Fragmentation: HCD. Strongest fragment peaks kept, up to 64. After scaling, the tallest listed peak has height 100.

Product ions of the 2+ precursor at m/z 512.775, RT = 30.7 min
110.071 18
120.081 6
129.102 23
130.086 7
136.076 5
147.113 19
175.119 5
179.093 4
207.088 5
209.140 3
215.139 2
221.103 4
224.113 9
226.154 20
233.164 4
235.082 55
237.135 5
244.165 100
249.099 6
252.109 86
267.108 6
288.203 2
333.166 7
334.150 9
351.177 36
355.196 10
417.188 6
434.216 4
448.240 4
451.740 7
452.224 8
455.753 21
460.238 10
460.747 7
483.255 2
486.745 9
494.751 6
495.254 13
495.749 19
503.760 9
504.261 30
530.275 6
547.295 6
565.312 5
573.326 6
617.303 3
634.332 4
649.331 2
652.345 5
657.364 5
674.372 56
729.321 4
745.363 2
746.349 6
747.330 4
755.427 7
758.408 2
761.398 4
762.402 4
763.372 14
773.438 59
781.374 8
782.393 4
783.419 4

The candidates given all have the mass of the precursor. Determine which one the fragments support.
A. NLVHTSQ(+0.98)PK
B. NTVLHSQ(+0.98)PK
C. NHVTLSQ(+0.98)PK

Best fit: C
Tally of matched b and y ions: 7 for A, 7 for B and 12 for C.

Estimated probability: 99%
Fragment matches:
y1: 147.113
y2: 244.165
y4: 460.238
y5: 573.326
y6: 674.372
y7: 773.438
y8++: 455.753
b2: 252.109
b3: 351.177
b4: 452.224
b5: 565.312
b6: 652.345
y1-H2O: 129.102
y1-NH3: 130.086
y2-H2O: 226.154
y3-H2O: 355.196
y7-H2O: 755.427
b2-NH3: 235.082
b3-H2O: 333.166
b3-NH3: 334.150
b4-H2O: 434.216
b5-H2O: 547.295
b6-H2O: 634.332
b7-H2O: 763.372
a2: 224.113
parent-NH3++: 504.261
int(HV-CO): 209.140
int(TL): 215.139
int(HV): 237.135
imm. H: 110.071